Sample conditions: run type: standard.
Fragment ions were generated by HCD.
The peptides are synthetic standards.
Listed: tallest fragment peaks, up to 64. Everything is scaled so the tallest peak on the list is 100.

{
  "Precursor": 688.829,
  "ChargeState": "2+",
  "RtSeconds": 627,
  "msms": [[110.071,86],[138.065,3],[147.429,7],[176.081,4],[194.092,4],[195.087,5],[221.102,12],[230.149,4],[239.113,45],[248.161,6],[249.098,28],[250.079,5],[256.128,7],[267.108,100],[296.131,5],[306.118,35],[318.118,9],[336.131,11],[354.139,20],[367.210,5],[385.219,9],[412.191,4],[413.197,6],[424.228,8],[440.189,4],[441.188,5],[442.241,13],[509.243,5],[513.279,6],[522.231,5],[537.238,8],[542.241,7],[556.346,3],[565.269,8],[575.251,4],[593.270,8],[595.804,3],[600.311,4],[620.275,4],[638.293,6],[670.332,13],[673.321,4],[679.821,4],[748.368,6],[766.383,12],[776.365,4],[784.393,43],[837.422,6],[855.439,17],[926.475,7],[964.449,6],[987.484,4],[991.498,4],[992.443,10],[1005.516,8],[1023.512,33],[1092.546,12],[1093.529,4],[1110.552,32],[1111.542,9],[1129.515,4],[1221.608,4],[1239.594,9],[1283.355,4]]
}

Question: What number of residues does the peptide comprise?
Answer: Peptide length = 14 residues.

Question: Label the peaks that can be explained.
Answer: 248.161 [y2], 385.219 [y3], 442.241 [y4], 513.279 [y5], 600.311 [y6], 784.393 [y8], 855.439 [y9], 926.475 [y10], 1023.512 [y11], 1110.552 [y12], 1239.594 [y13], 267.108 [b2], 354.139 [b3], 522.231 [b5], 593.270 [b6], 992.443 [b11], 1129.515 [b12], 230.149 [y2-H2O], 367.210 [y3-H2O], 424.228 [y4-H2O], 766.383 [y8-H2O], 837.422 [y9-H2O], 1005.516 [y11-H2O], 1092.546 [y12-H2O], 1093.529 [y12-NH3], 249.098 [b2-H2O], 336.131 [b3-H2O], 575.251 [b6-H2O], 239.113 [a2], 565.269 [a6], 964.449 [a11], 679.821 [precursor-H2O 2+], 195.087 [int. GH], 256.128 [int. SPA], 537.238 [int. PSSAGH], 110.071 [imm(H)]

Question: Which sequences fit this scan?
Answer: HESPAAPSSAGHTK
Probability correct: 99%